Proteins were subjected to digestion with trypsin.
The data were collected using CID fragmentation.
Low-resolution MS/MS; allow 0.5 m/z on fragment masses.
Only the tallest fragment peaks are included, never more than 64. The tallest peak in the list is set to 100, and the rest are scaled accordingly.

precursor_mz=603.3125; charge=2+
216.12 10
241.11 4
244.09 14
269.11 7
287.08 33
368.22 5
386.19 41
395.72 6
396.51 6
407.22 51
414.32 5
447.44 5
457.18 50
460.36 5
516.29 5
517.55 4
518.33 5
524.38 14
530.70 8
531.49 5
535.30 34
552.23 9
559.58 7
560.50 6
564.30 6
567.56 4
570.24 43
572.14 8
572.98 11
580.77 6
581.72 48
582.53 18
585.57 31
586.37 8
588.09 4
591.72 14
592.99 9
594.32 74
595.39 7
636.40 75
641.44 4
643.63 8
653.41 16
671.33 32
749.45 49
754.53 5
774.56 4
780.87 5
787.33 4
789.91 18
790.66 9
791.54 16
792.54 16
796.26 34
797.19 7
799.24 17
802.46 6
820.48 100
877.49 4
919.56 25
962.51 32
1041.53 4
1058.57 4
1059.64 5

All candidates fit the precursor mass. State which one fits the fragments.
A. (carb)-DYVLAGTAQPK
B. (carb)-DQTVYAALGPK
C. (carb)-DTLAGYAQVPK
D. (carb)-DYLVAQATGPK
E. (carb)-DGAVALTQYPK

It is E, (carb)-DGAVALTQYPK. The number of matched b and y ions is 4 for A, 9 for B, 4 for C, 5 for D and 18 for E.

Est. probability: 0.90
Peak annotations: y7 820.48, y5 636.40, precursor-H2O++ 594.32, y3 407.22, b5 457.18, y6 749.45, b6 570.24, b4 386.19, y4 535.30, b3 287.08, b9 962.51, b7 671.33, y8 919.56, b7-H2O 653.41, y2 244.09, y10++ 524.38, b2 216.12, b6-H2O 552.23, b3-H2O 269.11, y7-H2O 802.46, b10 1059.64, b4-H2O 368.22, y8++ 460.36, y4-NH3 518.33, b10-H2O 1041.53